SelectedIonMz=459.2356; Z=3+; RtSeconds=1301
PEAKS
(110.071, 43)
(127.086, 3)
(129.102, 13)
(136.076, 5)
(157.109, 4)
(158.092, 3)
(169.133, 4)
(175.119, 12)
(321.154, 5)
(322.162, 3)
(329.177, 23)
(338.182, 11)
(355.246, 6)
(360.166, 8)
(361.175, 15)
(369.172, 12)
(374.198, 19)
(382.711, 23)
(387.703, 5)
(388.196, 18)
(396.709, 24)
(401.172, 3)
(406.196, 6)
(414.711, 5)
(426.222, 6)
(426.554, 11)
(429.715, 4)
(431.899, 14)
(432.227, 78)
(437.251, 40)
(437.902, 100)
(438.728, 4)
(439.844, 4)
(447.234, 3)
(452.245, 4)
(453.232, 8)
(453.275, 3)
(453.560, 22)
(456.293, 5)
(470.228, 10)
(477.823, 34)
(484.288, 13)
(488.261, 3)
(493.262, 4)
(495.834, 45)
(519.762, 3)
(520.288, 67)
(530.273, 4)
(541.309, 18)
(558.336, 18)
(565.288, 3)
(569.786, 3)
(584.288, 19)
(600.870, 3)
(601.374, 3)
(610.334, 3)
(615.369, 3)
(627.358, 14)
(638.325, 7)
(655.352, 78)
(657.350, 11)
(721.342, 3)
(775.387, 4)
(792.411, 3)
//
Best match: RVVEGNHM(ox)VYR
Estimated confidence: 99%
Molecular formula: C58H94N20O17S; Calculated mass: 1374.6827 Da; Precursor error: +1.7 ppm; Explained intensity: 63%; Cleavages seen: 8 of 10; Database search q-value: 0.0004; Protein match: Cytohesin-2 (CYTH2, Q99418); Organism: Homo sapiens; Observed mass: 1374.685 Da; Order not shown by the fragments: R1-V3
Assigned peaks: {"110.07": "Imm-H", "136.08": "Imm-Y", "157.11": "y1-H2O", "158.09": "y1-NH3", "175.12": "y1", "321.15": "y2-NH3", "329.18": "y5-CH4SO 2+", "338.18": "y2", "355.25": "b3", "361.18": "y5 2+", "387.70": "b7-H2O 2+", "388.20": "b7-NH3 2+", "396.71": "b7 2+", "437.25": "y3", "437.90": "parent-CH4SO 3+", "453.23": "parent-H2O 3+", "453.56": "parent-NH3 3+", "456.29": "a4", "470.23": "b8 2+", "484.29": "b4", "519.76": "b9 2+", "520.29": "y4-CH4SO", "541.31": "b5", "584.29": "y4", "627.36": "a6", "638.33": "b6-NH3", "655.35": "b6", "657.35": "y5-CH4SO", "721.34": "y5", "775.39": "b7-NH3", "792.41": "b7"}

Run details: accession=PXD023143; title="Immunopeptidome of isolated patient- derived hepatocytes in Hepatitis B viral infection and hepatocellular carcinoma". Sample source (organism): Homo sapiens. The sample: extract: HLA-I bound peptides (immunoprecipitation). Enzyme: none (no digestion step). Which instrument and fragmentation? Orbitrap Fusion Lumos and HCD.